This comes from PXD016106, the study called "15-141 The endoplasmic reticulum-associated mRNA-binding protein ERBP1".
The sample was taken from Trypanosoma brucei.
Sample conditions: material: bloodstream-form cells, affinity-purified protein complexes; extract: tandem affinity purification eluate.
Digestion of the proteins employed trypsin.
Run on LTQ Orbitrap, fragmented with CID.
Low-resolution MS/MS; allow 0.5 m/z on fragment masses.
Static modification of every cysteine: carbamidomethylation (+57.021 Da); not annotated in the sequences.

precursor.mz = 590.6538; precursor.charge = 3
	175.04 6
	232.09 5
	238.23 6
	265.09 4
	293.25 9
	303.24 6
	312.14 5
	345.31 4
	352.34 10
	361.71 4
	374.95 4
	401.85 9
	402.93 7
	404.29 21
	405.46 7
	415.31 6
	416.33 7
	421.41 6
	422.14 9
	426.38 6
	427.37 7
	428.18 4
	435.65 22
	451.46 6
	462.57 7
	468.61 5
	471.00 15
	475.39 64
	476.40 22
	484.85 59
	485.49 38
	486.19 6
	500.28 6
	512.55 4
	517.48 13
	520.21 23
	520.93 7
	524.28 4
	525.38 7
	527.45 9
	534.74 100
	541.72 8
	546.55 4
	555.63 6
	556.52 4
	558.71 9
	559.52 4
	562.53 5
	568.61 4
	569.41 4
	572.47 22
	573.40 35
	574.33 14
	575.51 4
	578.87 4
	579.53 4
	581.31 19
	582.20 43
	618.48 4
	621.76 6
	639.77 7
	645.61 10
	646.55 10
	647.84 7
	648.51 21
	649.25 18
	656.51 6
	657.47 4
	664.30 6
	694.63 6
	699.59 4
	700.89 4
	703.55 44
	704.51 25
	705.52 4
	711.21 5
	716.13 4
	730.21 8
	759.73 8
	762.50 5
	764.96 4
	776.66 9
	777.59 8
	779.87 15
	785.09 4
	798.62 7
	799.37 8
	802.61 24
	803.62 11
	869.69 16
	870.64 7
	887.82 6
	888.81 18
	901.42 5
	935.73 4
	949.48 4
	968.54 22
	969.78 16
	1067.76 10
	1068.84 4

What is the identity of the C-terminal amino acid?
Arginine, i.e. R.

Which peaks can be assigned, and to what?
{"b_9^2": 534.74, "y_3": 475.39, "b_8^2": 484.85, "y_5": 703.55, "b_10-H2O^2": 582.20, "y_4-NH3": 573.40, "y_6": 802.61, "y_12^3": 520.21, "b_8": 968.54, "y_3 M+1": 476.40, "b_7^2": 435.65, "y_4-H2O": 572.47, "b_11^2": 648.51, "b_7": 869.69, "y_12^2": 779.87, "y_4-NH3 M+1": 574.33, "y_6 M+1": 803.62, "b_9": 1067.76, "y_5^2": 352.34, "y_6^2": 401.85, "b_12^2": 730.21, "b_13^2": 798.62, "b_7 M+1": 870.64, "y_7^2": 451.46, "b_9 M+1": 1068.84}

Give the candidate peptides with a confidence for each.
VLHRDTFVVLDYHR
Posterior probability: 99%

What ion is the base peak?
The ion b_9^2 gives the peak at m/z 534.74; it corresponds to the first 9 residues (VLHRDTFVV), charge 2+.

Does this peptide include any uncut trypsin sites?
missed=1; after R4.

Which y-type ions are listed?
y3, y5, y6, y7 and y12.